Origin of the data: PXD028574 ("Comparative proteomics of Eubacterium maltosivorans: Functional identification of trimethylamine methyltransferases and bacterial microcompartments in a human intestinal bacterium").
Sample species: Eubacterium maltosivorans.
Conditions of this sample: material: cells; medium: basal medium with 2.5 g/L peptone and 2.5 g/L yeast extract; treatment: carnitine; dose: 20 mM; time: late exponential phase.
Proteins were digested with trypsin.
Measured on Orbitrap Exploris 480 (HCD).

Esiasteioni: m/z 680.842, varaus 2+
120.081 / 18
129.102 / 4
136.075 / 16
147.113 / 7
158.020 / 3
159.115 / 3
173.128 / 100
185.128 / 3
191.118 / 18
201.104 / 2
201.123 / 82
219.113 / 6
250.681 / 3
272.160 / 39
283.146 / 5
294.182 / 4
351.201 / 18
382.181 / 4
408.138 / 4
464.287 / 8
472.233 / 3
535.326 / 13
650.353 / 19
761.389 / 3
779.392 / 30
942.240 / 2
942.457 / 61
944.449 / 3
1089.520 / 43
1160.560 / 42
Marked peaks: 147.113 [y1], 294.182 [y2], 351.201 [y3], 464.287 [y4], 535.326 [y5], 650.353 [y6], 779.392 [y7], 942.457 [y8], 1089.520 [y9], 1160.560 [y10], 201.123 [b2], 272.160 [b3], 129.102 [y1-H2O], 761.389 [y7-H2O], 173.128 [a2], 185.128 [LA internal], 191.118 [AF-CO internal], 219.113 [AF internal], 408.138 [YED internal], 120.081 [Imm-F], 136.075 [Imm-Y]
Ranking:
1) SLAFYEDALGFK, very strong, 99%
Monoisotopic mass: 1359.6711 Da | Intensity explained: 95% | Bond coverage: 10 of 11 | Organism: Eubacterium maltosivorans | Measured neutral mass: 1359.669 Da